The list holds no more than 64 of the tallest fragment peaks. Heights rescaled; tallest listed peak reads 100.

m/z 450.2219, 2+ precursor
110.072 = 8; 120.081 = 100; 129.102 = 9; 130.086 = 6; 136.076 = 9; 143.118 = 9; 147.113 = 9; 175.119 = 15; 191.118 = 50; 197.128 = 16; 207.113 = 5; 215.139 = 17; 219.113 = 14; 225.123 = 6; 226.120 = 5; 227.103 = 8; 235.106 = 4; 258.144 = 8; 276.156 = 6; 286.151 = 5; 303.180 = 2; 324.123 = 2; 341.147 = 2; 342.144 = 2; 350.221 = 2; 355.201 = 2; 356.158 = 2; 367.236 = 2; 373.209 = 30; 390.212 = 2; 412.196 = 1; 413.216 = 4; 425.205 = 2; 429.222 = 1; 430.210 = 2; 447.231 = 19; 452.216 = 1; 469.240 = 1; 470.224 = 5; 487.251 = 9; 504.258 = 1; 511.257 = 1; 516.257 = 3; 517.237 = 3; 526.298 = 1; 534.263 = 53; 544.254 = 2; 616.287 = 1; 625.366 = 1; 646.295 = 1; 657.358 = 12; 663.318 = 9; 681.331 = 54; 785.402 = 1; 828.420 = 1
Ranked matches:
1. AFFSGSQR	confident, 99%
Mods: none
Theoretical neutral mass: 898.4297 Da
Precursor error: -0.5 ppm
Matched intensity: 62%
Organism: Mus musculus
Observed mass: 898.429 Da
Order not fixed by the main ion series: A1-F2
Explained peaks: 175.119 -> y1; 303.180 -> y2; 390.212 -> y3; 447.231 -> y4; 534.263 -> y5; 681.331 -> y6; 219.113 -> b2; 286.151 -> y2-NH3; 429.222 -> y4-H2O; 516.257 -> y5-H2O; 517.237 -> y5-NH3; 663.318 -> y6-H2O; 191.118 -> a2; 207.113 -> int. FS-CO; 235.106 -> int. FS; 120.081 -> immonium F

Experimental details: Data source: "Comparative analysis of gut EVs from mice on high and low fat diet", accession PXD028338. The sample was obtained from Mus musculus. The study asks whether the gut senses metabolic changes and passes them to other tissues through extracellular vesicles. Small intestine-derived extracellular vesicles from mice fed a low-fat diet (healthy) or a high-fat diet (diet-induced prediabetes) were compared by label-free proteomics, with three mice per diet. Small intestine cultured overnight in EV-depleted RPMI; EVs isolated from the conditioned medium by differential ultracentrifugation and sucrose cushion; FASP trypsin digestion; nano-LC C18 Orbitrap positive-mode data-dependent top-15 HCD MS/MS. The sample: material: small intestine-derived extracellular vesicles; treatment: high-fat diet; extract: ultracentrifugation and sucrose cushion EV pellet. Proteolytic enzyme: trypsin. Measured on Q Exactive HF.